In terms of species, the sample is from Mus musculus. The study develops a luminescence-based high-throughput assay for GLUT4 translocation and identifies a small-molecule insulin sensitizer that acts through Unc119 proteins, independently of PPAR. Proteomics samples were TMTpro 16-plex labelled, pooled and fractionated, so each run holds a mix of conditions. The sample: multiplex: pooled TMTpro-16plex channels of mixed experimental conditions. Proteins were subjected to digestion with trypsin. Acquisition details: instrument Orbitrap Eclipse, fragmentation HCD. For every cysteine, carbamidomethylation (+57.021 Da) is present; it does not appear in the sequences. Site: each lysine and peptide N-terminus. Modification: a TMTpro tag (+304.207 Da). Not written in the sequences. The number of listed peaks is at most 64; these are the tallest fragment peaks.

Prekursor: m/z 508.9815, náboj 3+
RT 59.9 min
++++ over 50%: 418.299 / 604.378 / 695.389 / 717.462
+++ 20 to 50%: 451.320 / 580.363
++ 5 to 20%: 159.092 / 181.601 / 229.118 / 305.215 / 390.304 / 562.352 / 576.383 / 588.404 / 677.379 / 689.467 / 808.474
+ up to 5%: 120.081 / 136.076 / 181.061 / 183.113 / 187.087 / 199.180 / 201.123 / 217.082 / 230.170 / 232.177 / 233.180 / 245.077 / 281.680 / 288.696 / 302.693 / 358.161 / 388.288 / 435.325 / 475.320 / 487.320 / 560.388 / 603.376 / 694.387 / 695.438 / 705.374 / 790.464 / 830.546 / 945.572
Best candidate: LWIIDEK (99%)
PTMs: only the fixed ones
Molecular formula: C60[13C]14H119N11[15N]4O18
Mass error: +1.2 ppm
Backbone bonds with an ion: 6 of 6
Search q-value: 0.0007
Source protein: Electron transfer flavoprotein-ubiquinone oxidoreductase, mitochondrial (Etfdh, Q921G7)
Residues: 277-283
Taxon: Mus musculus
Measured neutral mass: 1523.923 Da
Peak labels: 159.09 (immonium W), 201.12 (int ID-CO), 217.08 (int DE-CO), 229.12 (int ID), 245.08 (int DE), 281.68 (y2-H2O++), 305.22 (intact tag), 358.16 (int IDE), 390.30 (a1+), 418.30 (b1+), 451.32 (y1+), 562.35 (y2-H2O+), 576.38 (a2+), 580.36 (y2+), 604.38 (b2+), 677.38 (y3-H2O+), 689.47 (a3+), 695.39 (y3+), 717.46 (b3+), 790.46 (y4-H2O+), 808.47 (y4+), 830.55 (b4+), 945.57 (b5+)